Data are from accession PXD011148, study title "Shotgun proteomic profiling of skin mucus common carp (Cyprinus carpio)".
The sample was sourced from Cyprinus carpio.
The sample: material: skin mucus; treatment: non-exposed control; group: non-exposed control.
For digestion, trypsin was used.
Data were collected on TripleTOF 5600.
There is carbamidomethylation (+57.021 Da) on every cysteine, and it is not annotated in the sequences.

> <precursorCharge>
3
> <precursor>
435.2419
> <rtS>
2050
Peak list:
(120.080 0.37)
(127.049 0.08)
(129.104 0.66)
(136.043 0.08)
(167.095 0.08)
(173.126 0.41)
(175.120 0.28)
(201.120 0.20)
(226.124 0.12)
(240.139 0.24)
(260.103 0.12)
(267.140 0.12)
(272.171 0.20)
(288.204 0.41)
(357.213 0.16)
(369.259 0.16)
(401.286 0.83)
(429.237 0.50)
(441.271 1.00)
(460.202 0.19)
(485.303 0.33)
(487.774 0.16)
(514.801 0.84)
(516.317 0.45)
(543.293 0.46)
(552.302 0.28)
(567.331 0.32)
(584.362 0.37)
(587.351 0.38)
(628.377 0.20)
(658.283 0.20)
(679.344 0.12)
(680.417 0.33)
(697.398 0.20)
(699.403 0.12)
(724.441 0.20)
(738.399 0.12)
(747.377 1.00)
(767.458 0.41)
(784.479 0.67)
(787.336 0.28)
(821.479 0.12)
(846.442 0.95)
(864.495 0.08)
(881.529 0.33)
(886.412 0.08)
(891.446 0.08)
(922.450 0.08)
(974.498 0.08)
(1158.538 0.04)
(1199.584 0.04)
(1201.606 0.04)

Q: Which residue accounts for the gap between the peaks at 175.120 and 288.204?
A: With a residue mass of 113.084, leucine or isoleucine (L/I) matches the gap of 113.084.

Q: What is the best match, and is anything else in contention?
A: SLEKVCADLIR (high, 99%)

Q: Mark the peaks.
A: {"173.126": "a2+", "175.120": "y1+", "201.120": "b2+", "288.204": "y2+", "357.213": "internal-EKV", "401.286": "y3+", "429.237": "parent-H2O+++", "487.774": "y8++", "516.317": "y4+", "543.293": "y9-H2O++", "552.302": "y9++", "587.351": "y5+", "747.377": "y6+", "846.442": "y7+", "886.412": "b8-NH3+"}